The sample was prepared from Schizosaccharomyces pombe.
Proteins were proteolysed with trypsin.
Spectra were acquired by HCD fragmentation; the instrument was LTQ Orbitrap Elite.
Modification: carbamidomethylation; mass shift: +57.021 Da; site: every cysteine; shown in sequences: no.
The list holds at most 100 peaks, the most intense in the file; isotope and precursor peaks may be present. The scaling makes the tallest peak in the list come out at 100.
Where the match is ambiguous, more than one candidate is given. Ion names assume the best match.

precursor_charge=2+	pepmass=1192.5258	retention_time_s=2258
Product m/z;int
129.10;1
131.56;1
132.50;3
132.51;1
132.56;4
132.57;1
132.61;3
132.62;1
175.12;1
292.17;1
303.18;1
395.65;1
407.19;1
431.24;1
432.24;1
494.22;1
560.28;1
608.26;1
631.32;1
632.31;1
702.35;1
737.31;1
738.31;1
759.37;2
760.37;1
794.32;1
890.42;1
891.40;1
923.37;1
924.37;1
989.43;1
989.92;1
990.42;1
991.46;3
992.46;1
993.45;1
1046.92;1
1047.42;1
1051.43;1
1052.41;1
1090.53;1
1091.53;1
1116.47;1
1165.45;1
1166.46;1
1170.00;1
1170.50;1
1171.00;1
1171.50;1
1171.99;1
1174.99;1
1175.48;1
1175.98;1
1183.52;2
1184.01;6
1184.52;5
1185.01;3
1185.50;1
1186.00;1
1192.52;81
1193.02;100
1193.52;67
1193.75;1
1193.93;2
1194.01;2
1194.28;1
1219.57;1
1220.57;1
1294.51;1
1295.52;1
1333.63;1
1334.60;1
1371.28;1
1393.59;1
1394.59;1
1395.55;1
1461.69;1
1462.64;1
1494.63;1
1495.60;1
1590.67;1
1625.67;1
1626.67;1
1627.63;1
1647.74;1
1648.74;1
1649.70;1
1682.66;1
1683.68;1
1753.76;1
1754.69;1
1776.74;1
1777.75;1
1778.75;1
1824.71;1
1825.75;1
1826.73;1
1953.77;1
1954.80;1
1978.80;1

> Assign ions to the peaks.
  175.12 y1
  292.17 b2
  303.18 y2
  407.19 b3
  431.24 y3
  432.24 y3 iso1
  494.22 b4
  560.28 y4
  608.26 b5
  631.32 y5
  632.31 y5 iso1
  702.35 y6
  737.31 b6
  738.31 b6 iso1
  759.37 y7
  760.37 y7 iso1
  794.32 b7
  890.42 y8
  923.37 b8
  924.37 b8 iso1
  989.43 y18^2
  991.46 y9
  992.46 y9 iso1
  1051.43 b9
  1090.53 y10
  1091.53 y10 iso1
  1183.52 p-18^2
  1184.01 p-17^2
  1184.52 p-17^2 iso1
  1185.01 p-17^2 iso2
  1192.52 p^2
  1193.02 p^2 iso1
  1193.52 p^2 iso2
  1219.57 y11
  1220.57 y11 iso1
  1294.51 b11
  1295.52 b11 iso1
  1333.63 y12
  1393.59 b12
  1394.59 b12 iso1
  1461.69 y13
  1494.63 b13
  1625.67 b14
  1626.67 b14 iso1
  1647.74 y15
  1648.74 y15 iso1

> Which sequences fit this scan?
YKDSNEGEQNEVTMGAAEQQR
Conf.: confident, 99%
Lower-ranked matches: none

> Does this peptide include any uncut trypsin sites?
Uncut after K2; total 1.

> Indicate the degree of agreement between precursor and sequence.
m/z calculated: 1192.5246. Resulting error: +1.0 ppm.

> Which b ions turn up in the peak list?
b2, b3, b4, b5, b6, b7, b8, b9, b11, b12, b13 and b14.

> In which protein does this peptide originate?
Pre-mRNA-splicing factor ATP-dependent RNA helicase-like protein cdc28 (cdc28, Q10752), residues 328 to 348.